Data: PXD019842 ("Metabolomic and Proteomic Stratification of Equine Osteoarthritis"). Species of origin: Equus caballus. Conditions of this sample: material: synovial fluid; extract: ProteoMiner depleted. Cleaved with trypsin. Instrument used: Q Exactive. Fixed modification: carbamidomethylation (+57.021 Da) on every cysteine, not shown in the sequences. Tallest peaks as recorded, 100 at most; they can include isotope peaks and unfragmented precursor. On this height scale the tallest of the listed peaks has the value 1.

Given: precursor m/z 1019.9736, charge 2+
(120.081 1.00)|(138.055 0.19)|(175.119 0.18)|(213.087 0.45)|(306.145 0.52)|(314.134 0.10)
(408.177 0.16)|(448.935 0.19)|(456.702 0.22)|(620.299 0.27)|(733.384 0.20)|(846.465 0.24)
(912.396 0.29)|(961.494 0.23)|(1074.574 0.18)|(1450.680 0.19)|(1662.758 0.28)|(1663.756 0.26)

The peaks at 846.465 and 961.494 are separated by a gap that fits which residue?
Delta = 115.029; match: aspartate (D) (residue mass 115.027).

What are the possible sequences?
1) TGFAPDTCDLDLLSSGVDR	firm

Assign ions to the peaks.
y1 175.119, y6 620.299, y7 733.384, y8 846.465, y9 961.494, y10 1074.574, y13 1450.680, y15 1662.758, b3 306.145, int(PD) 213.087, int(PDT) 314.134, immonium F 120.081, y15 isotope 1663.756